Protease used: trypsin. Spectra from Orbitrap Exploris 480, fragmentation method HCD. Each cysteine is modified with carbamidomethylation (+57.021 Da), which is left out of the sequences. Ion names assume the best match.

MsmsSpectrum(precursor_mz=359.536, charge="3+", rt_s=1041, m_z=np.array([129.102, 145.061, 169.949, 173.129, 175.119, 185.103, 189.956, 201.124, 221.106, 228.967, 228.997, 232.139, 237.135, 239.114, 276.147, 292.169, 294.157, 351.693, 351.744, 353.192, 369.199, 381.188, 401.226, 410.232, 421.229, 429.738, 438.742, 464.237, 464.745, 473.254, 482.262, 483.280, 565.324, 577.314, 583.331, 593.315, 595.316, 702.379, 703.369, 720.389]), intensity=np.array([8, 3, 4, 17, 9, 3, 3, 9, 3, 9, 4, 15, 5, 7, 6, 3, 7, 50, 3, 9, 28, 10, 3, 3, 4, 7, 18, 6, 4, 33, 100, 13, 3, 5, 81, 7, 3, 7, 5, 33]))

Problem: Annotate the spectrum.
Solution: y1+ 175.119, y2+ 232.139, y3+ 369.199, y3++ 185.103, y5+ 583.331, y5++ 292.169, y6+ 720.389, y7++ 410.232, y8++ 438.742, y9++ 482.262, b2+ 201.124, b6+ 595.316, y5-H2O+ 565.324, y6-H2O+ 702.379, y6-NH3+ 703.369, y6-H2O++ 351.693, y7-H2O++ 401.226, y8-H2O++ 429.738, y9-H2O++ 473.254, b6-H2O+ 577.314, a2+ 173.129, internal SG 145.061, internal VH 237.135, internal HT 239.114, internal GVH 294.157, internal SGVH 381.188

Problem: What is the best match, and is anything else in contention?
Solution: ISGVHTLHGR - near certain

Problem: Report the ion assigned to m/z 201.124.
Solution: Ion b2+ is the peak at m/z 201.124: the first 2 residues (IS), charge 1+.

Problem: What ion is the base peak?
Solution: m/z 482.262 corresponds to y9++, i.e. the last 9 residues (SGVHTLHGR), charge 2+.